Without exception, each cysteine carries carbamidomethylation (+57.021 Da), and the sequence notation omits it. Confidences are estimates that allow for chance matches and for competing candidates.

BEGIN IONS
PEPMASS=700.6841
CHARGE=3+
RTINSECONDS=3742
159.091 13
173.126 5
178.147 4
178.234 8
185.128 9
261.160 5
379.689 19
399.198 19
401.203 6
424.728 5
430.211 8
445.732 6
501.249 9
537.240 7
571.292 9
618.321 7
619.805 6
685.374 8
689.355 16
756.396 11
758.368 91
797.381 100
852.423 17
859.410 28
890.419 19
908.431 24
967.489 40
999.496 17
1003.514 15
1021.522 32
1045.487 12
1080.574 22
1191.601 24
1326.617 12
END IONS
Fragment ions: y6 (758.368), y6^2+ (379.689), y7 +T (859.410), y7^2+ (430.211), y8 +W (1045.487), b2 +LA (185.128), b7 (685.374), b8 +A (756.396), y11-H2O (1326.617), imm. W (159.091)
Peptide: LAAPFNAAPTTWTPEDLER
Est. probability: 90%
Mods: none
Formula: C95H142N24O30
Calculated mass: 2099.0324 Da
Share of listed intensity explained: 33%
Taxon: Drosophila melanogaster
Observed mass: 2099.030 Da
Probable second peptide in the scan: SLDKEYATIIGIPEFYNK, 3+, precursor 701.03. Ions: y6 (797.381), b8 (908.431), y8 (967.489), b9 (1021.522), y9 (1080.574)

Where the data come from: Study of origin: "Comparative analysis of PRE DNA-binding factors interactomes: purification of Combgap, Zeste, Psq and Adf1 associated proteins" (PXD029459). Taxonomy: Drosophila melanogaster. Affinity purification coupled to mass spectrometry was used to identify proteins associated with four Polycomb Response Element DNA-binding factors (Combgap, Psq, Zeste and Adf1) in Drosophila. Nuclear extracts from S2 cells were immunoprecipitated with polyclonal antibodies against each factor or with non-immune rabbit IgG as a control, each in triplicate. Recorded for this sample: strain: S2 cells; material: nuclear extract; extract: immunoprecipitation eluate. Cleaved with trypsin. The mass spectrometer used for acquisition was Orbitrap Fusion Lumos.